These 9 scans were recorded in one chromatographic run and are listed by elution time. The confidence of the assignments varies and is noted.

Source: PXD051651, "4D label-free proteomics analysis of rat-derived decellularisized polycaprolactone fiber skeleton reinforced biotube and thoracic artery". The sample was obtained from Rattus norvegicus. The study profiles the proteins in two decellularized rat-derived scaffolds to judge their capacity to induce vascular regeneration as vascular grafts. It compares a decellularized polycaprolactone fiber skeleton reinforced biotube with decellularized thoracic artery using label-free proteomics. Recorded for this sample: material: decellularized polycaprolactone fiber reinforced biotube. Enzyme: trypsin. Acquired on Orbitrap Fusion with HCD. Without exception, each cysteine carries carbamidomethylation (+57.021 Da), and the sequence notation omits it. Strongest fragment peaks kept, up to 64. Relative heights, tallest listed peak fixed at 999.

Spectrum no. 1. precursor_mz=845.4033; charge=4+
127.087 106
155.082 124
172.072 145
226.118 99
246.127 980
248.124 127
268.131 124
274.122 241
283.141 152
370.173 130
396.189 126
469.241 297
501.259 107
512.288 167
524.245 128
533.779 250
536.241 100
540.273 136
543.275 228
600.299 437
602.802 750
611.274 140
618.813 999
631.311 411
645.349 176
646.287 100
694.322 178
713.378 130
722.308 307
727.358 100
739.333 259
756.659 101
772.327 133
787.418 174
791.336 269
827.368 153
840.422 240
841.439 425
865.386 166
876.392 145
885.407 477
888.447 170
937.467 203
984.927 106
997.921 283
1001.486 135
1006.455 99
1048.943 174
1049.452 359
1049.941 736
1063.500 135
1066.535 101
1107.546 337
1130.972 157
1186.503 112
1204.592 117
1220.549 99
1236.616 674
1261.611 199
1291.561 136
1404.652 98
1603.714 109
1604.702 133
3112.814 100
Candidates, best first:
- GNVGPQGEP(ox)GPP(ox)GQQGNP(ox)GAQGLP(ox)GPQGAIGPP(ox)GEK - outside chance
Neutral mass: 3377.584 Da
Fragment assignments:
543.28 → y5
600.30 → y6
713.38 → y7
841.44 → y9
533.78 → y11++
1236.62 → y13
618.81 → y13++
888.45 → y19++
172.07 → b2
739.33 → b8
1006.46 → b11
1603.71 → b17
1404.65 → y30-H2O++
536.24 → b6-NH3
722.31 → b8-NH3
268.13 → internal P(ox)GP
283.14 → internal GPQ
370.17 → internal P(ox)GAQ
396.19 → internal PP(ox)GQ
524.25 → internal PP(ox)GQQ
540.27 → internal P(ox)GAQGL

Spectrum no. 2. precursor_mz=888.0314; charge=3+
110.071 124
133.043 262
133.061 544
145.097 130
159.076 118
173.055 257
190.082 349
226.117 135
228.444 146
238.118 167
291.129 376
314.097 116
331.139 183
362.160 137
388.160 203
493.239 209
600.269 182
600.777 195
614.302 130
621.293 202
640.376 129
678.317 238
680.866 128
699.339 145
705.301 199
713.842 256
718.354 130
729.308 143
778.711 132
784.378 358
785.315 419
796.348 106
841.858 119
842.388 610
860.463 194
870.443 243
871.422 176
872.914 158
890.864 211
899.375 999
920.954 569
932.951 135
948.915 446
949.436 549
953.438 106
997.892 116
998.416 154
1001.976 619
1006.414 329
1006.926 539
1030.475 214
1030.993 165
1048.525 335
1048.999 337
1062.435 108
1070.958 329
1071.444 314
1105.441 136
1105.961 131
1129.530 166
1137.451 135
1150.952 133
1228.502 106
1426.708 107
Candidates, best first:
- CNHGFILSHNNDCIDVDECATGN - secure
PTMs: only the fixed ones
Precursor error: +3.1 ppm
Intensity explained: 41%
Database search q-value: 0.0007
Protein's organism: Rattus norvegicus
Neutral mass: 2661.072 Da
Cleavage: one end was not made by the enzyme
Fragment assignments:
133.06 → y1
190.08 → y2
291.13 → y3
362.16 → y4
729.31 → b6
842.39 → b7
705.30 → b12++
785.32 → b13++
841.86 → b14++
899.38 → b15++
948.92 → b16++
1006.41 → b17++
1070.96 → b18++
1150.95 → b19++
173.06 → y2-NH3
890.86 → b15-NH3++
997.89 → b17-NH3++
1062.44 → b18-NH3++
1228.50 → b21-NH3++
133.04 → a1
159.08 → internal TG
110.07 → immonium H

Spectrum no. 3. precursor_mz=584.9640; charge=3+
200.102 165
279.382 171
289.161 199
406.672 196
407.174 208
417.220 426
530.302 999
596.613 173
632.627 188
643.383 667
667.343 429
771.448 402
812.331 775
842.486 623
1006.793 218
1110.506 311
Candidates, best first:
- ACHVTNEVAQLIQGGR - probable
PTMs: only the fixed ones
Precursor error: -2.0 ppm
Intensity explained: 77%
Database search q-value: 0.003
Neutral mass: 1751.870 Da
Cleavage: one end was not made by the enzyme
Fragment assignments:
289.16 → y3
417.22 → y4
530.30 → y5
643.38 → y6
771.45 → y7
842.49 → y8
812.33 → b7
406.67 → b7++
1110.51 → b10
200.10 → internal AQ

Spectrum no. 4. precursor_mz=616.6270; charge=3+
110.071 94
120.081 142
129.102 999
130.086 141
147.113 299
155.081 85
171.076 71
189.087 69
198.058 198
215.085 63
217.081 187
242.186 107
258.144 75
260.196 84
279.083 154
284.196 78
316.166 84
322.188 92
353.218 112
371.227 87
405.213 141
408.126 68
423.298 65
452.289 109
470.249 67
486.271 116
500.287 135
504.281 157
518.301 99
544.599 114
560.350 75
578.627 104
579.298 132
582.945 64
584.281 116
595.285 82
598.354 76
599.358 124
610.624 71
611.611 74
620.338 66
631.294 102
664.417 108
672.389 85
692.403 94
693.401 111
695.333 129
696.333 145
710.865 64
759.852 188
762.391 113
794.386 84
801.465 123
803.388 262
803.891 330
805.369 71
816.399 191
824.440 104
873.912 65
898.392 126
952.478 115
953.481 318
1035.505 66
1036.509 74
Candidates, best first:
- TDLEKDIISDTSGEFR + a sodium ion in place of a proton (+21.982 Da) (site open) - probable
Protein's organism: Rattus norvegicus
Neutral mass: 1846.859 Da
Fragment assignments:
322.19 → y2
595.29 → y5
696.33 → y6
898.39 → y8
631.29 → y11++
695.33 → y12++
759.85 → y13++
816.40 → y14++
544.60 → y14+++
873.91 → y15++
582.95 → y15+++
217.08 → b2
189.09 → a2
610.62 → parent-H2O+++
120.08 → immonium F

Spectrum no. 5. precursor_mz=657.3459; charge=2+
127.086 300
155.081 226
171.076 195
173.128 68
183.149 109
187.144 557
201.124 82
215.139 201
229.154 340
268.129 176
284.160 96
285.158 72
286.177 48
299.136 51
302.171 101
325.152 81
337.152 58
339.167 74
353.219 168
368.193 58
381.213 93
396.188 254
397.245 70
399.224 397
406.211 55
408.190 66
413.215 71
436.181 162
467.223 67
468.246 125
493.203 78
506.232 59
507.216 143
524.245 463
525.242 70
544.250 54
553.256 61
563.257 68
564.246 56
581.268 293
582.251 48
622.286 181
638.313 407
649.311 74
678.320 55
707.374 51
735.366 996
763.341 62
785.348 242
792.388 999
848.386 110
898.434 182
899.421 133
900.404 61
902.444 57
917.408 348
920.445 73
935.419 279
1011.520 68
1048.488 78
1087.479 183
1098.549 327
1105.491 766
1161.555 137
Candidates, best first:
- TLSLLYSEMQK at M+1 - secure
PTMs: none
Intensity explained: 18%
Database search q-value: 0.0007
Neutral mass: 1312.677 Da (M+1 peak)
Fragment assignments:
406.21 → y3
622.29 → y5
785.35 → y6
898.43 → y7
1011.52 → y8
1098.55 → y9
215.14 → b2
302.17 → b3
284.16 → b3-H2O
397.25 → b4-H2O
187.14 → a2

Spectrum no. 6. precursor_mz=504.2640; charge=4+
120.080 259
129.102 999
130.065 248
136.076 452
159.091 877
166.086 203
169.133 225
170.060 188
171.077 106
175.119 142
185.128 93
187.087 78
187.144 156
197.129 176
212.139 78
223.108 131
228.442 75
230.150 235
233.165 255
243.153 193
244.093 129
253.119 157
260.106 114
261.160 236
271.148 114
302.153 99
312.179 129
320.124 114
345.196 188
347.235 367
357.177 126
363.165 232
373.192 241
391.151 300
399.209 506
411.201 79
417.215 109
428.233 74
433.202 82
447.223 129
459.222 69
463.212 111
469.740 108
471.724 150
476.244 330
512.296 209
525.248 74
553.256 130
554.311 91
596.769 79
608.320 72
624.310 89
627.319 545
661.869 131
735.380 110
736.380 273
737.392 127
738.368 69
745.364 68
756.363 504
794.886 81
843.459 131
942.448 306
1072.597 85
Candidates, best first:
- TKPVVT(-h2o)LTSYWEDISHR - uncertain
- TKPVVTLT(-h2o)SYWEDISHR - uncertain
The site of the modification is ambiguous.
Neutral mass: 2013.027 Da
Fragment assignments (best match):
175.12 → y1
312.18 → y2
399.21 → y3
512.30 → y4
627.32 → y5
756.36 → y6
942.45 → y7
471.72 → y7++
553.26 → y8++
596.77 → y9++
745.36 → y12++
794.89 → y13++
230.15 → b2
1072.60 → b10
463.21 → y7-NH3++
212.14 → b2-H2O
136.08 → immonium Y
159.09 → immonium W

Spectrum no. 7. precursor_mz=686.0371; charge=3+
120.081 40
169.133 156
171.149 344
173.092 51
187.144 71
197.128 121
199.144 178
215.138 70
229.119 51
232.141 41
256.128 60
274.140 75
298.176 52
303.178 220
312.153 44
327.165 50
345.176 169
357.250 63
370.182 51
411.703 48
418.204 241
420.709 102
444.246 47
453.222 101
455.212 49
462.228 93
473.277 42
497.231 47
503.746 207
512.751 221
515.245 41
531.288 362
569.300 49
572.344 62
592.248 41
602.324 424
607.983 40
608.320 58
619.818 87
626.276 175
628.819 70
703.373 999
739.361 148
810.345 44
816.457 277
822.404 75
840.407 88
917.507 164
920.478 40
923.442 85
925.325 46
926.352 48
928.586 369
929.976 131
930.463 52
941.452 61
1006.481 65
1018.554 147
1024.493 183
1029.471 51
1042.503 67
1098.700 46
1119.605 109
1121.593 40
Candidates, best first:
- VVPVN(deam)GQELTTTITALDAGR - probable
PTMs: deamidation on N5
Precursor error: +2.3 ppm
Intensity explained: 55%
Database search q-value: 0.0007
Neutral mass: 2055.089 Da
Fragment assignments:
232.14 → y2
303.18 → y3
418.20 → y4
531.29 → y5
602.32 → y6
703.37 → y7
816.46 → y8
917.51 → y9
1018.55 → y10
1119.61 → y11
199.14 → b2
920.48 → b9-NH3
1121.59 → b11-H2O
171.15 → a2
169.13 → internal VP-CO
173.09 → internal TA
187.14 → internal LT-CO
197.13 → internal VP
215.14 → internal LT
229.12 → internal LD
312.15 → internal PVN(deam)
626.28 → internal PVN(deam)GQE

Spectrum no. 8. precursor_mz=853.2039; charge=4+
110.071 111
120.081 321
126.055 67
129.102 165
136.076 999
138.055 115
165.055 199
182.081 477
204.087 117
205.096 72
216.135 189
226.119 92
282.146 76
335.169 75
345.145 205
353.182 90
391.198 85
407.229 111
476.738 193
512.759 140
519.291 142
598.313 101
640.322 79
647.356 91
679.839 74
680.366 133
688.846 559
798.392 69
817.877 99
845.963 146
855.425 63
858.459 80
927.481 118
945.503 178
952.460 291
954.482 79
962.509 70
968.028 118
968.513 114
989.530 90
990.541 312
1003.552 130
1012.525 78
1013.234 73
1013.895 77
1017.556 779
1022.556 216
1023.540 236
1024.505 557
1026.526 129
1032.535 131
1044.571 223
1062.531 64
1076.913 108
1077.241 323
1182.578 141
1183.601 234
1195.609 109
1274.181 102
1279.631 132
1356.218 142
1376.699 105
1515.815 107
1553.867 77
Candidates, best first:
- FGVSKPLESVPIVAEHPFVPPSAPTRPEVYY - secure
PTMs: none
Precursor error: +3.1 ppm
Intensity explained: 61%
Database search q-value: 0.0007
Protein's organism: Rattus norvegicus
Neutral mass: 3408.786 Da
Cleavage: one end was not made by the enzyme
Fragment assignments:
182.08 → y1
345.15 → y2
1024.51 → y8
512.76 → y8++
1182.58 → y10
1279.63 → y11
640.32 → y11++
688.85 → y12++
205.10 → b2
391.20 → b4
519.29 → b5
945.50 → b9
1044.57 → b10
1553.87 → b15
845.96 → b16++
968.03 → b18++
1017.56 → b19++
989.53 → b28+++
1022.56 → b29+++
1076.91 → b30+++
679.84 → y12-H2O++
216.14 → internal SK
282.15 → internal PPS
353.18 → internal PPSA
647.36 → internal PIVAEH
110.07 → immonium H
120.08 → immonium F
136.08 → immonium Y
1077.24 → b30+++ isotope

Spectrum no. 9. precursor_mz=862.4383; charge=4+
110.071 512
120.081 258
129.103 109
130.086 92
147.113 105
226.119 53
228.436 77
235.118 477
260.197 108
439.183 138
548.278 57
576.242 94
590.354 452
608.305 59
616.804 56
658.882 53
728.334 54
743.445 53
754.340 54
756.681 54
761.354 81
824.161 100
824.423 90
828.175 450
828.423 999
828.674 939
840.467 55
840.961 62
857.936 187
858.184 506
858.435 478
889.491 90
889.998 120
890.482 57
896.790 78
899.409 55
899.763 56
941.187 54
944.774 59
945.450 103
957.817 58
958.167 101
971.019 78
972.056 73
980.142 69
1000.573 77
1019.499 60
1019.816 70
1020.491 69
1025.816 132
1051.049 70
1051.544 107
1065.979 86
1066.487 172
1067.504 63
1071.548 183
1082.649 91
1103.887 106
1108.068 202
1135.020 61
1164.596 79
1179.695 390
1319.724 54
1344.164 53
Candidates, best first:
- HPPEN(deam)GKPNFLNCYVSQFHPPQIEIELLK - probable
PTMs: deamidation on N5
Precursor error: +3.2 ppm
Intensity explained: 57%
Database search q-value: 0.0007
Protein's organism: Rattus norvegicus
Neutral mass: 3445.724 Da
Fragment assignments:
147.11 → y1
260.20 → y2
1082.65 → y9
1179.70 → y10
590.35 → y10++
658.88 → y11++
889.49 → y15++
971.02 → y16++
1051.05 → y17++
1108.07 → y18++
1164.60 → y19++
957.82 → y24+++
1071.55 → y27+++
1103.89 → y28+++
235.12 → b2
576.24 → b5
761.35 → b7
616.80 → b11++
1065.98 → b18++
756.68 → b19+++
944.77 → b24+++
129.10 → y1-H2O
130.09 → y1-NH3
857.94 → parent-H2O++++
858.18 → parent-NH3++++
226.12 → internal PQ
439.18 → internal PPEN(deam)
110.07 → immonium H
120.08 → immonium F
858.44 → parent-NH3++++ isotope
890.00 → y15++ isotope
1051.54 → y17++ isotope
1066.49 → b18++ isotope